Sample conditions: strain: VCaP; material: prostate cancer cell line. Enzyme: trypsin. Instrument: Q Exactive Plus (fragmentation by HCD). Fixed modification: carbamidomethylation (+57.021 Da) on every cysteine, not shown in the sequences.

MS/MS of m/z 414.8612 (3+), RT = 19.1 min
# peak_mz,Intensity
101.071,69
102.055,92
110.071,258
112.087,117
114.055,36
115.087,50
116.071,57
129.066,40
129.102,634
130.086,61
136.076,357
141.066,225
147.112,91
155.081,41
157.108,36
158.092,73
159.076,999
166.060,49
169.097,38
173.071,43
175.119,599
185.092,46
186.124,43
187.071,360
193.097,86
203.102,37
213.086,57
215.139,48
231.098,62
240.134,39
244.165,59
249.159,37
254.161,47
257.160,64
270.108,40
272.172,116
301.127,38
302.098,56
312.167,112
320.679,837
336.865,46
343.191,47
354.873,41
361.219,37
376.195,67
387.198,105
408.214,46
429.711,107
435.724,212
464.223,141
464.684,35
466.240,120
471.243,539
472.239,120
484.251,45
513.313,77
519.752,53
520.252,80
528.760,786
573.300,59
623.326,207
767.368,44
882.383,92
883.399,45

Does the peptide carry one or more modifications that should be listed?
Modifications to report: none.

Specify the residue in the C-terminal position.
That is arginine (R).

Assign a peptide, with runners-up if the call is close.
DADATEPRPDR (prob. 99%)

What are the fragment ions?
175.119  y1
387.198  y3
320.679  y5++
435.724  y7++
471.243  y8++
528.760  y9++
187.071  b2
302.098  b3
157.108  y1-H2O
158.092  y1-NH3
623.326  y5-NH3
312.167  y5-NH3++
376.195  y6-H2O++
519.752  y9-H2O++
159.076  a2
185.092  internal-PD-CO
203.102  internal-TE-CO
213.086  internal-PD
231.098  internal-TE
254.161  internal-PR
466.240  internal-PRPD
484.251  internal-TEPR
102.055  imm. E
112.087  imm. R-NH3